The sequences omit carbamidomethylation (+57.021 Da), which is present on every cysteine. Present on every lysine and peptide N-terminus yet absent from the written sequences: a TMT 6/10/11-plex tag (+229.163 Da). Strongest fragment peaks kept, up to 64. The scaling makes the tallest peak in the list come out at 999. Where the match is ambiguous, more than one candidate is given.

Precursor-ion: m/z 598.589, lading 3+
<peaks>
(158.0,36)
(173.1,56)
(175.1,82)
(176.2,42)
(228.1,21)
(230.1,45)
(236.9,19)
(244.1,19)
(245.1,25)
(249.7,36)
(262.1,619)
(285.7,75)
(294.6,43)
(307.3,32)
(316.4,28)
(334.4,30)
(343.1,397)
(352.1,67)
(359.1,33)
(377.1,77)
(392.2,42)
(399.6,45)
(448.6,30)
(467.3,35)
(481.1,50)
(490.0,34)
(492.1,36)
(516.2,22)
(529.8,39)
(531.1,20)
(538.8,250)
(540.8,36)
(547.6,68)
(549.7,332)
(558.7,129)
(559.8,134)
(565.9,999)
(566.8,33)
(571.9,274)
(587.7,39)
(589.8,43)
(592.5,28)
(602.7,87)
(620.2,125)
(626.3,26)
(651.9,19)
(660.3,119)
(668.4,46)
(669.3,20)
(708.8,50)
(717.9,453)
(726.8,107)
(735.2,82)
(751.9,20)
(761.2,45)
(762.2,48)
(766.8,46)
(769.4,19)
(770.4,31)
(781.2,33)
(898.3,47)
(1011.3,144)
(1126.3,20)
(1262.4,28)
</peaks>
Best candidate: S(+79.97)RDDLYDQDDSR
Reliability: confident, 99%
Alternatives: none
Modified residues: phosphorylation on S1 | Formula: C66[13C]4H110N20[15N]O32P | Explained intensity: 66% | Cleavages seen: 9 of 11 | Protein match: Lipolysis-stimulated lipoprotein receptor (LSR, Q86X29) | Position in protein: 530-541 | Order not fixed by the main ion series: S1-D3
Explained peaks:
<peaks>
(158.0,36) [y1-NH3]
(173.1,56) [unknown]
(175.1,82) [y1]
(176.2,42) [unknown]
(228.1,21) [b2-H3PO4^2]
(230.1,45) [unknown]
(236.9,19) [unknown]
(244.1,19) [unknown]
(245.1,25) [y2-NH3]
(249.7,36) [unknown]
(262.1,619) [y2]
(285.7,75) [b3-H3PO4^2]
(294.6,43) [unknown]
(307.3,32) [unknown]
(316.4,28) [unknown]
(334.4,30) [unknown]
(343.1,397) [b4-H3PO4^2]
(352.1,67) [unknown]
(359.1,33) [unknown]
(377.1,77) [y3]
(392.2,42) [b4^2]
(399.6,45) [b5-H3PO4^2]
(448.6,30) [b5^2]
(467.3,35) [unknown]
(481.1,50) [b6-H3PO4^2]
(490.0,34) [unknown]
(492.1,36) [y4]
(516.2,22) [unknown]
(529.8,39) [unknown]
(531.1,20) [unknown]
(538.8,250) [b7-H3PO4^2]
(540.8,36) [unknown]
(547.6,68) [unknown]
(549.7,332) [unknown]
(558.7,129) [unknown]
(559.8,134) [unknown]
(565.9,999) [parent-H3PO4^3]
(566.8,33) [unknown]
(571.9,274) [unknown]
(587.7,39) [b7^2]
(589.8,43) [unknown]
(592.5,28) [unknown]
(602.7,87) [b8-H3PO4^2]
(620.2,125) [y5]
(626.3,26) [unknown]
(651.9,19) [unknown]
(660.3,119) [b9-H3PO4^2]
(668.4,46) [b3]
(669.3,20) [b3 M+1]
(708.8,50) [unknown]
(717.9,453) [b10-H3PO4^2]
(726.8,107) [unknown]
(735.2,82) [y6]
(751.9,20) [unknown]
(761.2,45) [b11-H3PO4^2]
(762.2,48) [unknown]
(766.8,46) [b10^2]
(769.4,19) [unknown]
(770.4,31) [unknown]
(781.2,33) [unknown]
(898.3,47) [y7]
(1011.3,144) [y8]
(1126.3,20) [y9]
(1262.4,28) [unknown]
</peaks>

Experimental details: Taxon: Homo sapiens. The sample: material: liver biopsy; clinical group: chronic hepatitis C virus infection; treatment: before and after direct-acting antiviral therapy mixed in TMT plex. Note that the instrument was Orbitrap Fusion. Fragments were measured at unit resolution, so match them within 0.5 m/z.